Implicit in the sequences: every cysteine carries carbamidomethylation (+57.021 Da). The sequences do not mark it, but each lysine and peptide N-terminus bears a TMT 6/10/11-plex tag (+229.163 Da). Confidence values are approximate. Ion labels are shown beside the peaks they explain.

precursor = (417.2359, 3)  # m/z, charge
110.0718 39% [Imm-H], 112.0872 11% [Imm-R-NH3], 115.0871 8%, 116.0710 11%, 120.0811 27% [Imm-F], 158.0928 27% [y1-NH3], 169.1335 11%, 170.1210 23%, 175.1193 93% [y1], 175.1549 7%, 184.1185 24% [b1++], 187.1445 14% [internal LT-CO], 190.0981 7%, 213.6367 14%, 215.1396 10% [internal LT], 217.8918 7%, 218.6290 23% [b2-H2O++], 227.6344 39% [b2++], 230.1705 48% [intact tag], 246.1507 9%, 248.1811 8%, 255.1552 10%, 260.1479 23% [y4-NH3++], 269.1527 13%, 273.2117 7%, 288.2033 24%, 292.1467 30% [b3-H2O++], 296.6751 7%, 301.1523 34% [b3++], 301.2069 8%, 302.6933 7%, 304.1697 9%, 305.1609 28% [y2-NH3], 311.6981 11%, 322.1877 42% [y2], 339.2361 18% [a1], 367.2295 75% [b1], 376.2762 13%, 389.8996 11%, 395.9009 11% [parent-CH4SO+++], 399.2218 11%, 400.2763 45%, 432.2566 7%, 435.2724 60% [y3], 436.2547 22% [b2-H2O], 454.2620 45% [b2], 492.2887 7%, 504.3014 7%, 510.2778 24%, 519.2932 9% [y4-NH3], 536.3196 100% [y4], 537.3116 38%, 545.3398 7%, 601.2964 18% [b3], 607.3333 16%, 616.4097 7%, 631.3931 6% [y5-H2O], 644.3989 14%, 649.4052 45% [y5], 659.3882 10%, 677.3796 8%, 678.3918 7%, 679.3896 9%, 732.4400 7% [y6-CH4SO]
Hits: {"HSM[+15.9949]LTIFR": "99%"}
Calculated mass: 1248.6852 Da | Share of listed intensity explained: 68% | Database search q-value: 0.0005 | Neutral mass: 1248.686 Da | Residues the ladder does not order: none

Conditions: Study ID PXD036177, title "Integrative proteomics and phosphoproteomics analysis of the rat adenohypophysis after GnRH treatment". Taxonomy: Rattus norvegicus. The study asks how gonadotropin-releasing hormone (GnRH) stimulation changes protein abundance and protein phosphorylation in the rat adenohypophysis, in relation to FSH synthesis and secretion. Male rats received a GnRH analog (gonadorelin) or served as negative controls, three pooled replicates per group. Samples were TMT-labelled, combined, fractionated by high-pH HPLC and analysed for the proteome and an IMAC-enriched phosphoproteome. Recorded for this sample: material: adenohypophysis; multiplexed conditions: negative control and GnRH (gonadorelin) treated. The protein sample was treated with trypsin for digestion. These are HCD spectra acquired on Q Exactive HF.